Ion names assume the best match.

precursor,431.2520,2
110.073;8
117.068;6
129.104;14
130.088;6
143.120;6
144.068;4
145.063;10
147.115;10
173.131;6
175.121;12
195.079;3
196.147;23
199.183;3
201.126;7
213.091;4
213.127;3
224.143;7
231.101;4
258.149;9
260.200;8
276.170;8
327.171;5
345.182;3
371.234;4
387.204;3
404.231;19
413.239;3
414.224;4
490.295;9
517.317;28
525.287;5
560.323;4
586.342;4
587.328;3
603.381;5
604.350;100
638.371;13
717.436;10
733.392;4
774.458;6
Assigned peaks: 175.121 y1, 276.170 y2, 404.231 y3, 517.317 y4, 604.350 y5, 717.436 y6, 774.458 y7, 145.063 b2, 258.149 b3, 345.182 b4, 387.204 y3-NH3, 586.342 y5-H2O, 587.328 y5-NH3, 327.171 b4-H2O, 117.068 a2, 173.131 int LS-CO, 201.126 int LS, 371.234 int GLSL
Possible peptides: {"SGLSLQTR": "90%"}
Mods: none | Molecular formula: C35H64N12O13 | Mass error: +20.7 ppm | Share of listed intensity explained: 62% | Bond coverage: 7 of 7 | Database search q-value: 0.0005 | Measured neutral mass: 860.489 Da | Order not shown by the fragments: none

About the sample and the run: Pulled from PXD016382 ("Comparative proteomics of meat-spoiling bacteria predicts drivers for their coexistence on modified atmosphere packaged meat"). Recorded for this sample: material: bacterial cells; medium: meat simulation medium; time: exponential growth phase. For digestion, trypsin was used. The peptide ions were fragmented by HCD; the mass spectrometer was Q Exactive HF-X.